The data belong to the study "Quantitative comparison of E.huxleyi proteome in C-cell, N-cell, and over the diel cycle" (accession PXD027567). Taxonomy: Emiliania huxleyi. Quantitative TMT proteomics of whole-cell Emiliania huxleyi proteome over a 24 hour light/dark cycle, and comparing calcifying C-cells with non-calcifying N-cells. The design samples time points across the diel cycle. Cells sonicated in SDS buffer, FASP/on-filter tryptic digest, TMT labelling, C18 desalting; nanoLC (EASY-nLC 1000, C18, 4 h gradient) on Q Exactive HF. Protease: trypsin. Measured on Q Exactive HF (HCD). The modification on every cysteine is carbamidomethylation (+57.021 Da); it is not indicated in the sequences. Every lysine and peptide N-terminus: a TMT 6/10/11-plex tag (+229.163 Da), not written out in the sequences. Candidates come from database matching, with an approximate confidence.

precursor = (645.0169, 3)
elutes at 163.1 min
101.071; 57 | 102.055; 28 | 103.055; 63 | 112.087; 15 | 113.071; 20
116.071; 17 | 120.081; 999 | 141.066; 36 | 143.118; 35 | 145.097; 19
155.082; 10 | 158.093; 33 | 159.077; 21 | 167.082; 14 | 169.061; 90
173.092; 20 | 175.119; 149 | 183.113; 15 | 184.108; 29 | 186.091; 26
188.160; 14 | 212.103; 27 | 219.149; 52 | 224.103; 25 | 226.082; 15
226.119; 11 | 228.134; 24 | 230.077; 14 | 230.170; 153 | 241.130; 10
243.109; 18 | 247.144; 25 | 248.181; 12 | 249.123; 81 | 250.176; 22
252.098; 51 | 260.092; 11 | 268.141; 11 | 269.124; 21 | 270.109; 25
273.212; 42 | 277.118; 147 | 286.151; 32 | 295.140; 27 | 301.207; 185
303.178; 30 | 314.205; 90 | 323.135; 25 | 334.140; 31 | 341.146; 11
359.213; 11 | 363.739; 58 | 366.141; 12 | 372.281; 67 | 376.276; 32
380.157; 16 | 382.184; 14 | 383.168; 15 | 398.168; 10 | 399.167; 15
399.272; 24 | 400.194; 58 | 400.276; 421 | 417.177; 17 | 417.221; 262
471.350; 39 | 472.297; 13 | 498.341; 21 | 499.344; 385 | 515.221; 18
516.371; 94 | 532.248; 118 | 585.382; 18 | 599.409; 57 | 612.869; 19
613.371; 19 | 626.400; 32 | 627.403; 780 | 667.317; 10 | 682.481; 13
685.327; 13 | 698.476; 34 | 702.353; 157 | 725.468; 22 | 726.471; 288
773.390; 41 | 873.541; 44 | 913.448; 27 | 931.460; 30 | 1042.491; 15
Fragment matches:
  175.119 y1
  303.178 y2
  417.221 y3
  532.248 y4
  702.353 y6
  773.390 y7
  931.460 y9
  301.207 b1
  400.276 b2
  499.344 b3
  627.403 b4
  726.471 b5
  873.541 b6
  158.093 y1-NH3
  286.151 y2-NH3
  400.194 y3-NH3
  515.221 y4-NH3
  685.327 y6-NH3
  913.448 y9-H2O
  1042.491 y10-H2O
  273.212 a1
  372.281 a2
  471.350 a3
  599.409 a4
  698.476 a5
  141.066 int. GT-H2O
  145.097 int. TA-CO
  155.082 int. TA-H2O
  159.077 int. GT
  173.092 int. TA
  219.149 int. VF-CO
  228.134 int. VQ
  230.077 int. DN
  243.109 int. NQ
  247.144 int. VF
  249.123 int. FE-CO
  277.118 int. FE
  334.140 int. FEG
  101.071 imm. Q
  102.055 imm. E
  112.087 imm. R-NH3
  120.081 imm. F
  230.170 intact tag
Candidates, best first: {"AVVQVFEGTAGIDNQR": "99%"}
Modified residues: only the fixed ones | Elemental formula: C81[13C]4H138N23[15N]O27 | Calculated monoisotopic mass: 1932.0268 Da | Precursor error: +1.1 ppm | Explained intensity: 81% | Cleavages seen: 13 of 15 | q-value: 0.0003 | Protein's organism: Emiliania huxleyi